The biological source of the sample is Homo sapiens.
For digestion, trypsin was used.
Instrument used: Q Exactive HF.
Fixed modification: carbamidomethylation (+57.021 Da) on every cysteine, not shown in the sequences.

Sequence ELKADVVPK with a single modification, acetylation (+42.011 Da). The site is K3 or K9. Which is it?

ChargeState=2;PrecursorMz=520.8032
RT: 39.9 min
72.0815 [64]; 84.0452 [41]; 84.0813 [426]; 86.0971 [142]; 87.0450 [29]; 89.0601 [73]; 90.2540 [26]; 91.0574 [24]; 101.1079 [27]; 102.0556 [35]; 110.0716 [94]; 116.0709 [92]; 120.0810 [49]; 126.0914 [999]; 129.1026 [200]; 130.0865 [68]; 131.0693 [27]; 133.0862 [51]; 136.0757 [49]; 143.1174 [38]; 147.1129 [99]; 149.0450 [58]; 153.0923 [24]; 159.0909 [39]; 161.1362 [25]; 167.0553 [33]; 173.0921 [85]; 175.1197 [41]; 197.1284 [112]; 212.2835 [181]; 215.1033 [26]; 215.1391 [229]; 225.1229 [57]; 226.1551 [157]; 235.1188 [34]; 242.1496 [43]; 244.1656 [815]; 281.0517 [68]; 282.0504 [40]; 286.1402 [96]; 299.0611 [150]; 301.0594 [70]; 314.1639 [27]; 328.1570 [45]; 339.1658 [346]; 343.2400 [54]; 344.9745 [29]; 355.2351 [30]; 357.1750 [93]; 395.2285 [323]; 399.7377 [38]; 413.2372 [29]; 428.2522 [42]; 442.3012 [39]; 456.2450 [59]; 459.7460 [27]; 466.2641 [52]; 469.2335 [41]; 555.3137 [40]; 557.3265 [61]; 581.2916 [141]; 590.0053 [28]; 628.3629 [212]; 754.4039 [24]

The peptide is ELK[Acetyl]ADVVPK; the site is K3. ion(s): y1 at 147.1129, y2 at 244.1656 and y6 at 628.3629 | fits: K3 | does not fit: K9.

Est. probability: 99%
Fragment annotation:
126.0914	immonium K(ac)-NH3
244.1656	y2
84.0813	immonium K-NH3
395.2285	b3-H2O
215.1391	a2
628.3629	y6
129.1026	y1-H2O
226.1551	y2-H2O
86.0971	immonium L/I
581.2916	b5-H2O
147.1129	y1
286.1402	int(ADV)
357.1750	int(K[Acetyl]AD)
130.0865	y1-NH3
72.0815	immonium V
557.3265	y5
456.2450	int(K[Acetyl]ADV)
225.1229	b2-H2O
466.2641	b4-H2O
84.0452	immonium E-H2O
442.3012	y4
399.7377	y7++
143.1174	immonium K(ac)
102.0556	a1
355.2351	int(LK[Acetyl]A)
413.2372	b3
101.1079	immonium K